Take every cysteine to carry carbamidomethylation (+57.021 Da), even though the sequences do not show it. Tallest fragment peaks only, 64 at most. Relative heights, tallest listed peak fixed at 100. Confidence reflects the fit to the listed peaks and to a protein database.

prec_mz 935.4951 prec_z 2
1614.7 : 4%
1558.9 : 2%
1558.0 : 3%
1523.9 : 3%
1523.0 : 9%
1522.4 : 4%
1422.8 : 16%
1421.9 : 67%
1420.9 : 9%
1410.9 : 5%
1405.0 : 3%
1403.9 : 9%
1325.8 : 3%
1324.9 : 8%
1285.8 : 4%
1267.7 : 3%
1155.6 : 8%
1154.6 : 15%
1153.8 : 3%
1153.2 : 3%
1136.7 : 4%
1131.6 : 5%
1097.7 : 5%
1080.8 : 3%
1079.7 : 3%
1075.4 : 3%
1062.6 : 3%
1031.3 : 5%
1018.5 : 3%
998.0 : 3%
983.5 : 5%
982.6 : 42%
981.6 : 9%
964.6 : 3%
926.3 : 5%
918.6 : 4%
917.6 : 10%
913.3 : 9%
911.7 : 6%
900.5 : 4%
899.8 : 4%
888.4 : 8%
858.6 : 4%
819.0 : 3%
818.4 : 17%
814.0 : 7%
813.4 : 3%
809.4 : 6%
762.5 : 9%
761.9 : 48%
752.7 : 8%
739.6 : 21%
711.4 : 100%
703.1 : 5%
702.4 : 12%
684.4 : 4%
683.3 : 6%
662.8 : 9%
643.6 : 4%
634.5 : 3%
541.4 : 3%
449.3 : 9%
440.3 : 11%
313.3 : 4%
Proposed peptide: AYITPGLGDAGDR[+10.0083]LFGTK[+8.0142]
Certainty: 0.99
Modifications: a heavy SILAC label on R13 and a heavy SILAC label on K18 | Elemental formula: C71[13C]12H130N16[15N]6O26 | Theoretical neutral mass: 1868.9751 Da | Error: +0.3 ppm | Explained intensity: 72% | Bonds covered: 13 of 17 | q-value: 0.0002 | Source protein: Uracil phosphoribosyltransferase (upp, A6QIV6) | Residues: 192-209 | Order taken from the database: A1-Y2, G11-D12, R13-L14, T17-K18
Marked peaks:
y3: 313.3
b4: 449.3
y12++: 634.5
y13++: 662.8
y14++: 711.4
y6: 739.6
y15++: 761.9
y16++: 818.4
b9: 888.4
y8: 911.7
y9-H2O: 964.6
y9: 982.6
y9 13C: 983.5
y10-H2O: 1079.7
y10: 1097.7
b12: 1131.6
y11-H2O: 1136.7
y11: 1154.6
y11 13C: 1155.6
y12: 1267.7
y13: 1324.9
y13 13C: 1325.8
y14-H2O: 1403.9
y14-H2O 13C: 1405.0
b14: 1410.9
y14: 1421.9
y14 13C: 1422.8
y15: 1523.0
y15 13C: 1523.9
b15: 1558.0
b15 13C: 1558.9
b16: 1614.7

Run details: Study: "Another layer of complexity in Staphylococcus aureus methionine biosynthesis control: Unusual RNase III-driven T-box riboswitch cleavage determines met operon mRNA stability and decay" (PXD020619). The sample was prepared from Staphylococcus aureus subsp. aureus str. Newman. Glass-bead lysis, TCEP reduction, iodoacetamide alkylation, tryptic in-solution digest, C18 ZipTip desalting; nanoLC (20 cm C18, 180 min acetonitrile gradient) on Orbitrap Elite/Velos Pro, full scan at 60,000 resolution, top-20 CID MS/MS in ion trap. Sample details: strain: Newman; material: cells; medium: chemically defined medium without methionine; treatment: methionine addition after methionine deprivation; dose: 10 mM methionine. enzyme=trypsin. MS2 resolution: low (0.5 m/z tolerance).